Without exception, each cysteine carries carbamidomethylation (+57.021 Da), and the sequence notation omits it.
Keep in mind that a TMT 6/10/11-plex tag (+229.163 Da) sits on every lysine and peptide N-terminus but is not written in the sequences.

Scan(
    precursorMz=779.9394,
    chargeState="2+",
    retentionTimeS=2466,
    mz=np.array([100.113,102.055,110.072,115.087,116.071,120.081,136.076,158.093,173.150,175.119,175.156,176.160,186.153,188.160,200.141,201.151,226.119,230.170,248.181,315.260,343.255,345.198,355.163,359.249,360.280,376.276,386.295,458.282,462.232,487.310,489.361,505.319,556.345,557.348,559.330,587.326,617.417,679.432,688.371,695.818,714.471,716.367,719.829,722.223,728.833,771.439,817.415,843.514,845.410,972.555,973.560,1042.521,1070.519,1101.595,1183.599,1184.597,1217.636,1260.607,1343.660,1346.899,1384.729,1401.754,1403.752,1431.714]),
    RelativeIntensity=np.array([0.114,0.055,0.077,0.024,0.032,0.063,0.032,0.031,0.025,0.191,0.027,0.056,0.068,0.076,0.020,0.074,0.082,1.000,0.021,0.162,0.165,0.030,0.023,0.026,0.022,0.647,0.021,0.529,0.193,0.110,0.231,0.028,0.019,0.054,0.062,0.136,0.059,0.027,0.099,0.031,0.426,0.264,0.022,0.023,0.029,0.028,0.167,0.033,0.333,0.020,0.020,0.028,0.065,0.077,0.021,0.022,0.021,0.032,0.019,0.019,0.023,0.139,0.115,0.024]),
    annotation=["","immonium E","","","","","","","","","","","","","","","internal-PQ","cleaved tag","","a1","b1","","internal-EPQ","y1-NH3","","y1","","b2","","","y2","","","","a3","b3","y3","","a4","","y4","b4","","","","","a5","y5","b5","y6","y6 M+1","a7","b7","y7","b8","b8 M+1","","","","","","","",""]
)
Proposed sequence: LDEEEPQLK (99%)
Modifications: only the fixed ones | Matched intensity: 71% | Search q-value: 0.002 | From protein: 26S proteasome non-ATPase regulatory subunit 1 (Psmd1, Q3TXS7) | Residues: 12-20 | Taxon: Mus musculus | Cleavage: one end was not made by the enzyme

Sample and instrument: This sample is of Mus musculus origin. Recorded for this sample: strain: C57BL/6 background; material: tibialis anterior muscle; health: mixed: healthy and Duchenne muscular dystrophy models; multiplexed genotypes: wild type, mdx, mdx52 (3 mice each); fraction: IEF fraction 18. Enzyme: trypsin. The instrument was Q Exactive, and the fragmentation method was HCD.